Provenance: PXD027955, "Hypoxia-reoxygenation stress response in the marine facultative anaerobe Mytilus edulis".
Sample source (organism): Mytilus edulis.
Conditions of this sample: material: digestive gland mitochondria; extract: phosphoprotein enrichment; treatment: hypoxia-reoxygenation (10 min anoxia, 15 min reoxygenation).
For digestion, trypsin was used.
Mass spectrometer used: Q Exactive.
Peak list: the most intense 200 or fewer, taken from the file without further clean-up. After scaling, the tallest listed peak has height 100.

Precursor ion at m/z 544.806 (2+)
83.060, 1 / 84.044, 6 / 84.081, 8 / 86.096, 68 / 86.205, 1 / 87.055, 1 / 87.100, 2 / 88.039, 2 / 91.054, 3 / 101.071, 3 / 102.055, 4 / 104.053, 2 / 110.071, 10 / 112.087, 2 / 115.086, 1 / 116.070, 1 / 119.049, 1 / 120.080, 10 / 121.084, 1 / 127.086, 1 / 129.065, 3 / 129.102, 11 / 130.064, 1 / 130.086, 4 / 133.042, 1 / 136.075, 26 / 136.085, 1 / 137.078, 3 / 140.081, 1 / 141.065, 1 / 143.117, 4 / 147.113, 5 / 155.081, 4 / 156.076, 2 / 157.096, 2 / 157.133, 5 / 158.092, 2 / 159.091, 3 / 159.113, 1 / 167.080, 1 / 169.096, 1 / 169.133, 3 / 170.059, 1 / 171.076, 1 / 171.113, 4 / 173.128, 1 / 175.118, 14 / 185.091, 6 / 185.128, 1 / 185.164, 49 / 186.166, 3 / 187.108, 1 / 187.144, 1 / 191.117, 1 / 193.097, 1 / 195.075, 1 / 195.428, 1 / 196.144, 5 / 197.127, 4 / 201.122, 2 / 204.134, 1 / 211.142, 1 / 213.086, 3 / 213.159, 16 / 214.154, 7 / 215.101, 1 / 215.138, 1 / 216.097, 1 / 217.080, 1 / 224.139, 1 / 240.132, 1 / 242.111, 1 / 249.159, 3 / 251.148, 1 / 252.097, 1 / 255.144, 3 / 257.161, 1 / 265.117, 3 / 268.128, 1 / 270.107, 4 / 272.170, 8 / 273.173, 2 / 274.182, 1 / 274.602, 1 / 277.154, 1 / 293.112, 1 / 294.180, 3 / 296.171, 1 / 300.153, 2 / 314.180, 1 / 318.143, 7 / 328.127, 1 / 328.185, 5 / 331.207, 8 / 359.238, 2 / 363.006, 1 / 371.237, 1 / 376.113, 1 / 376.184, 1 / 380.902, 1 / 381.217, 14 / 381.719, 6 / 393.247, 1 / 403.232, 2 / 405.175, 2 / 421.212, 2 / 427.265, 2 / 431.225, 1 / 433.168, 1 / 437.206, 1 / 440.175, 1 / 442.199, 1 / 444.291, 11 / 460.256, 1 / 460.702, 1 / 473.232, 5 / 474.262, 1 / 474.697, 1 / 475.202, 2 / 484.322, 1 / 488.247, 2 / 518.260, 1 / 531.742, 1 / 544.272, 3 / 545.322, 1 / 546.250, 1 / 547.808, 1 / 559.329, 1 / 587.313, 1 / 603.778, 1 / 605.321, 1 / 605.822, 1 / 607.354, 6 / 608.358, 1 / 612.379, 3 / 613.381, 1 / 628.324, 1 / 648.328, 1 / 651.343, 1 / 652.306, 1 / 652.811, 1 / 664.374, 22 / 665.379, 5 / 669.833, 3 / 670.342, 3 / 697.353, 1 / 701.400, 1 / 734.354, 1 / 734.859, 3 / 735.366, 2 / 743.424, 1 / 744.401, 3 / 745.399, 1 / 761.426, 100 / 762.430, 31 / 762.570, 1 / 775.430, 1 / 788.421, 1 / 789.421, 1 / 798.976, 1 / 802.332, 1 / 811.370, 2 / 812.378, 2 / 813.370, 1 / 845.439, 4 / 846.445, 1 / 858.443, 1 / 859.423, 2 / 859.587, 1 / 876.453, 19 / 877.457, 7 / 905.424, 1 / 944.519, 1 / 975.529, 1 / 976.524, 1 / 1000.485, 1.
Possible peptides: {"LVDPGYIGVR": "99%"}
Modifications: none
Elemental formula: C50H81N13O14
Calculated mass: 1087.6026 Da
Matched intensity: 70%
Backbone bonds with an ion: 8 of 9
Stretches of unproven order: G8-V9
What each peak is: y7 = 761.43, immonium L/I = 86.10, a2 = 185.16, y7 isotope = 762.43, immonium Y = 136.08, y6 = 664.37, y8 = 876.45, b2 = 213.16, y1 = 175.12, y7++ = 381.22, int. GV-CO = 129.10, y4 = 444.29, y3 = 331.21, y8 isotope = 877.46, int. PGY = 318.14, int. DP-CO = 185.09, y5 = 607.35, y7++ isotope = 381.72, b3 = 328.19, y6 isotope = 665.38, int. DPG = 270.11, int. IG-CO = 143.12, int. PG = 155.08, int. IG = 171.11, int. YI-CO = 249.16, immonium Y isotope = 137.08, int. DP = 213.09, y7-NH3 = 744.40, a2 isotope = 186.17, int. GV = 157.10, immonium L/I isotope = 87.10, y8-NH3 = 859.42, int. PGYIG = 488.25, immonium D = 88.04, y1-NH3 = 158.09, y4-NH3 = 427.27, immonium R-NH3 = 112.09, y9 = 975.53, y3-NH3 = 314.18, int. PGYI = 431.23, y5 isotope = 608.36, y9 isotope = 976.52, int. PGYIGV = 587.31, int. VD-CO = 187.11, int. DPGY = 433.17, int. YI = 277.15, y8-H2O = 858.44, int. VD = 215.10, int. PG-CO = 127.09, y2-NH3 = 257.16, y7-NH3 isotope = 745.40